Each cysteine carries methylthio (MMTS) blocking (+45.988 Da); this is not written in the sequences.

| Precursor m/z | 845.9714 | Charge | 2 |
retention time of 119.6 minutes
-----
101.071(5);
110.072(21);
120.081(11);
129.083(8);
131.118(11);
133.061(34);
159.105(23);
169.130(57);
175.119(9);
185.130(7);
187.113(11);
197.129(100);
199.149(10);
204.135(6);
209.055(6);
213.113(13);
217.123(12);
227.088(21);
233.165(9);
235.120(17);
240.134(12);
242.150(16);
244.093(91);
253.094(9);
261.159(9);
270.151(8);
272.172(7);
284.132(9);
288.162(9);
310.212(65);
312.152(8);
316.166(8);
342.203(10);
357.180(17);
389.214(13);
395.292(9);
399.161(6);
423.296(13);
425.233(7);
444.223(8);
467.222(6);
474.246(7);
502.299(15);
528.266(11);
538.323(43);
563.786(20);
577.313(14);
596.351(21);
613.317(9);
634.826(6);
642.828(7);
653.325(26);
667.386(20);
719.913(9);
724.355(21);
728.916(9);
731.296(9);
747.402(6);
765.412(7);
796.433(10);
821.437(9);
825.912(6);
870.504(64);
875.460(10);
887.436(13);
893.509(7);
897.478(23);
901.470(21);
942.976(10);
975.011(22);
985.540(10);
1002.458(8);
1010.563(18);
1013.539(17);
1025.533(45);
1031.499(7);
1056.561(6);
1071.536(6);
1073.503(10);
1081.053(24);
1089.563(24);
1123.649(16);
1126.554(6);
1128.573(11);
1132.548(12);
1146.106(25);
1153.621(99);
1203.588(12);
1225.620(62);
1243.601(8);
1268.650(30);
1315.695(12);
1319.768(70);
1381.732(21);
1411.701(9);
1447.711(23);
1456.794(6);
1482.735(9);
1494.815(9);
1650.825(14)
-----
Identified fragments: y2+ = 204.135 | y4+ = 389.214 | y5+ = 502.299 | y9+ = 870.504 | y10+ = 985.540 | y11+ = 1056.561 | y12+ = 1153.621 | y12++ = 577.313 | y13+ = 1268.650 | y13++ = 634.826 | y14+ = 1381.732 | y15+ = 1494.815 | b2+ = 197.129 | b3+ = 310.212 | b4+ = 423.296 | b5+ = 538.323 | b8+ = 821.437 | int(ILD) = 342.203 | imm. Q = 101.071
Candidate: PVILDPADPTGILGQGK
Conf.: very high, 99%
Mods: none; Formula: C76H127N19O24; Calculated monoisotopic mass: 1689.9301 Da; Bond coverage: 10 of 16; Precursor neutral mass: 1689.928 Da; Order not fixed by the main ion series: P1-V2, P9-I12, G14-Q15, G16-K17

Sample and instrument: This one is from Gallus gallus. Spleen homogenized in SDS buffer, FASP digestion with trypsin/LysC after TCEP reduction and MMTS alkylation; nanoAcquity UPLC RP-18 160 min gradient, Q Exactive, data-dependent top-12 MS/MS, label-free quantification. Sample conditions: strain: specific-pathogen-free White Leghorn; material: spleen; time: 4 days post-infection. The proteins had been digested by trypsin. Measurements were performed with Q Exactive as the instrument.